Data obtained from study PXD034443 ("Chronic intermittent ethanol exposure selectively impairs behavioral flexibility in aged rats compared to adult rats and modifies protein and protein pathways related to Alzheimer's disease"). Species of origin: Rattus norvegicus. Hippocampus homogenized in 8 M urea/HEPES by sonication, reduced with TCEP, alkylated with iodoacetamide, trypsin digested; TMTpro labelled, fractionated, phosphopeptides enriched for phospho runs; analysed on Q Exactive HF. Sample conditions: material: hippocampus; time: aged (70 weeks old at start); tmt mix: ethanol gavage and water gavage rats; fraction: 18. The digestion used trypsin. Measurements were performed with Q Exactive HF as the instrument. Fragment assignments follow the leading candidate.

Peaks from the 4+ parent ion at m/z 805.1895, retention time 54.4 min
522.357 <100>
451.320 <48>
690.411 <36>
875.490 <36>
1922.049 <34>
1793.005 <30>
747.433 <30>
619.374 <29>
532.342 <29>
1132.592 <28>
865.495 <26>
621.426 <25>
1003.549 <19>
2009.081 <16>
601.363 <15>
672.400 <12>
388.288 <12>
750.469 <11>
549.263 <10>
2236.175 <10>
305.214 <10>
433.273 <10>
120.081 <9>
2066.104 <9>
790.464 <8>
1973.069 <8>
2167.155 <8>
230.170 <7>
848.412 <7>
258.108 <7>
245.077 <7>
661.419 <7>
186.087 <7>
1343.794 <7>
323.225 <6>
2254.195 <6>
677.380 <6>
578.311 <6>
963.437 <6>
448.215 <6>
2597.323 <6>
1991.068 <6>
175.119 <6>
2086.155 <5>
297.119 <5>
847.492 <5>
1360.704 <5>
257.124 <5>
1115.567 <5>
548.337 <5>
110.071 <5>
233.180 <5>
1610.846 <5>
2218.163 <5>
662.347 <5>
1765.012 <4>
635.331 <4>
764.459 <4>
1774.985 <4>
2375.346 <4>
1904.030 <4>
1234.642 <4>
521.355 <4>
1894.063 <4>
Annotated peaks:
186.087  internal GQ
245.077  internal DE
257.124  internal QQ
258.108  internal QE
305.214  whole tag
433.273  b(2)
451.320  y(1)
522.357  y(2)
532.342  b(3)
548.337  internal DK[TMTpro]
601.363  b(4)-H2O
619.374  b(4)
621.426  y(3)
661.419  internal LDK[TMTpro]
672.400  b(5)-H2O
677.380  internal DK[TMTpro]E
690.411  b(5)
747.433  b(6)
750.469  y(4)
790.464  internal ELDK[TMTpro]
847.492  y(5)-H2O
865.495  y(5)
875.490  b(7)
1003.549  b(8)
1115.567  b(9)-NH3
1132.592  b(9)
1234.642  b(19)++
1360.704  b(11)
1765.012  a(12)
1774.985  b(12)-H2O
1793.005  b(12)
1894.063  a(13)
1904.030  b(13)-H2O
1922.049  b(13)
1973.069  y(13)
1991.068  b(14)-H2O
2009.081  b(14)
2066.104  b(15)
2086.155  y(14)
2167.155  b(16)
2236.175  b(17)-H2O
2254.195  b(17)
2597.323  b(20)
Rank 1: [TMTpro]-GAVSAGQQELDK[TMTpro]ESGTSVDEVAK[TMTpro] - 99%
PTMs: a TMTpro tag on the N-terminus, a TMTpro tag on K12 and a TMTpro tag on K23
Calculated mass: 3216.7296 Da
Bonds covered: 21 of 22
Neutral mass: 3216.729 Da
Residues the ladder does not order: G1-A2